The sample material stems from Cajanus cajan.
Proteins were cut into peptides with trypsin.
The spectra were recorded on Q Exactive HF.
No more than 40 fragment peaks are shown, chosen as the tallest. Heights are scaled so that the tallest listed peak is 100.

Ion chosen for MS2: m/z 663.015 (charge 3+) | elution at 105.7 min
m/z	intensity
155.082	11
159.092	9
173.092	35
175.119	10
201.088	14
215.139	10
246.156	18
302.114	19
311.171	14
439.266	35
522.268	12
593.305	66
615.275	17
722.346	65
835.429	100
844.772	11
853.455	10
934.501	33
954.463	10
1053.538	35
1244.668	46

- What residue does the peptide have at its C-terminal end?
  That is arginine (R).

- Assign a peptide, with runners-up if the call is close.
  AEDWLKPNVVLEAFEAR (0.99)

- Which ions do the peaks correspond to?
  y7 (835.429); y5 (593.305); y6 (722.346); y11 (1244.668); b9 (1053.538); KPNV internal (439.266); a2 (173.092); y8 (934.501); DW internal (302.114); y2 (246.156); b5 (615.275); b2 (201.088); PNV internal (311.171); y4 (522.268); b8 (954.463); y1 (175.119); imm W (159.092)

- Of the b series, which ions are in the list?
  b2, b5, b8 and b9.

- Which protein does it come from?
  Acyl-coenzyme A oxidase (KK1_013466, A0A151TJD3), residues 475 to 491.

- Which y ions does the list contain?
  y1, y2, y4, y5, y6, y7, y8 and y11.

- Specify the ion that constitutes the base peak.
  Ion: y7. m/z: 835.429. Corresponds to the last 7 residues (LEAFEAR), charge 1+.